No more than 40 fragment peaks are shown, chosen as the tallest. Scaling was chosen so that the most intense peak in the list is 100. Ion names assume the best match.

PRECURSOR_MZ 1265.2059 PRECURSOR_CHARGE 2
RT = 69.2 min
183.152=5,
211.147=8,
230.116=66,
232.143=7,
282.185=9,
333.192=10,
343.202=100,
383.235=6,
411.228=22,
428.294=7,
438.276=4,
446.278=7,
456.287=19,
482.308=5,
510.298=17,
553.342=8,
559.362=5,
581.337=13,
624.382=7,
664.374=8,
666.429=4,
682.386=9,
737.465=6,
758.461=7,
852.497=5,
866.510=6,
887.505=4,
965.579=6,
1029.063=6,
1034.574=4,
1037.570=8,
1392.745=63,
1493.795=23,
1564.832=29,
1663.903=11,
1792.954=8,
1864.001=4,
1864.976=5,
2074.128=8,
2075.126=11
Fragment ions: {"b3": 343.202, "b2": 230.116, "y12": 1392.745, "y14": 1564.832, "y13": 1493.795, "internal PLAE": 411.228, "b4": 456.287, "internal PLAEV": 510.298, "internal PLAEVA": 581.337, "y15": 1663.903, "y19 iso1": 2075.126, "y3": 333.192, "internal PLA": 282.185, "internal LP": 211.147, "y19 2+": 1037.570, "b5": 553.342, "y19": 2074.128, "y16": 1792.954, "y7": 758.461, "a4": 428.294, "y4": 446.278, "y2": 232.143, "b7": 737.465, "b8": 866.510, "b9": 965.579, "y5": 559.362, "internal LP-CO": 183.152, "b6": 666.429, "b4-H2O": 438.276, "y9": 1034.574, "y8": 887.505}
Best hit: TQLLPLAEVATPNFFEAQLLTGR, near certain, 99%
Monoisotopic mass: 2528.3639 Da
Bonds covered: 17 of 22
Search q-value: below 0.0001
Residues whose order the peaks leave open: T1-Q2, P12-F14, A17-Q18, G22-R23

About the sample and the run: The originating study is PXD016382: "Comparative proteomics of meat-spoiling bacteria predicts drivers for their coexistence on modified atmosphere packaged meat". Digestion: trypsin. Instrument: Q Exactive HF-X; fragmentation: HCD.